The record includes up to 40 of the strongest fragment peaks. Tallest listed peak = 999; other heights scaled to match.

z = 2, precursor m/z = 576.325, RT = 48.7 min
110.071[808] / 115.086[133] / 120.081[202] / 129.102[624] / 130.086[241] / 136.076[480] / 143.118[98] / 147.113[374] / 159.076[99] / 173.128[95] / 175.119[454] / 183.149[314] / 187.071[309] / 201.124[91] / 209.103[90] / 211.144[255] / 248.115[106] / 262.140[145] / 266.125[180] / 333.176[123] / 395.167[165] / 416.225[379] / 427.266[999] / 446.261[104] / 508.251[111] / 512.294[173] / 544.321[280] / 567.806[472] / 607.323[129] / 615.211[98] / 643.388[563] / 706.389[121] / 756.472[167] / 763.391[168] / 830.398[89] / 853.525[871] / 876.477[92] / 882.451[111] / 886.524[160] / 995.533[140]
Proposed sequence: RLC(+57.02)YVAITR, highly likely, 90%
PTMs: carbamidomethylation on C3
Formula: C50H86N16O13S
Calculated mass: 1150.6281 Da
Explained intensity: 18%
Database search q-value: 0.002
Precursor neutral mass: 1150.635 Da
Order not fixed by the main ion series: C3-A6
Fragment ions: 136.076 -> imm(Y), 175.119 -> y1, 567.806 -> prec-NH3++, 763.391 -> b6, 876.477 -> b7, 882.451 -> y7, 995.533 -> y8

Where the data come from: The protease here was trypsin. The fragmentation method was HCD, and the measurements were made on Orbitrap Exploris 480.